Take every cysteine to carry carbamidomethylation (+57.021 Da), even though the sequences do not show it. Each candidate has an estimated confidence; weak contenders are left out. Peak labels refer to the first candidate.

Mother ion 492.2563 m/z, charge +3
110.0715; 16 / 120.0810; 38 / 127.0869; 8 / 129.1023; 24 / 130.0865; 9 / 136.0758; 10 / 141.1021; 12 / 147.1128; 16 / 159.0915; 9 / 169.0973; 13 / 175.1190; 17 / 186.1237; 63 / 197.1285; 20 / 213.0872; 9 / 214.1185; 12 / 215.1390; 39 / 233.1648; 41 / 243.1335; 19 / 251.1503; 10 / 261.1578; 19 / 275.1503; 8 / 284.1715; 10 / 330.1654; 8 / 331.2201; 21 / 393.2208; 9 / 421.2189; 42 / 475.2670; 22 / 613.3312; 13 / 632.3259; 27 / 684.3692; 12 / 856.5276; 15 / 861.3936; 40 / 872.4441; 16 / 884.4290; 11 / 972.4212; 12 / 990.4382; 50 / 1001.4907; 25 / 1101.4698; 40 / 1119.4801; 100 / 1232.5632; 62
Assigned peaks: a2 at 186.1237; y11+++ at 421.2189; immonium F at 120.0810; y9 at 1001.4907; y1-H2O at 129.1023; y8 at 872.4441; immonium H at 110.0715; y1 at 147.1128; y5 at 613.3312; b2 at 214.1185; y6 at 684.3692; y2 at 284.1715; y1-NH3 at 130.0865; internal-IES at 330.1654
Call: NVFIESTATDLHK
Conf.: near certain, 99%
Mods: none | Chemical formula: C65H103N17O22 | Calculated monoisotopic mass: 1473.7464 Da | Precursor mass error: +0.5 ppm | Matched intensity: 32% | Bonds covered: 7 of 12 | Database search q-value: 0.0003 | Source protein: Phenylalanine--tRNA ligase beta subunit (NEMVEDRAFT_v1g188942, A7SEN4) | Organism: Nematostella vectensis | Stretches of unproven order: N1-V2, F3-I4, S6-T7, T9-L11

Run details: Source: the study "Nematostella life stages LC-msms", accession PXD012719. The sample derives from Nematostella vectensis. Digestion enzyme: trypsin. Acquisition instrument: Q Exactive. The peak lists were processed by MaxQuant, which moves fragments of known charge to their 1+ m/z.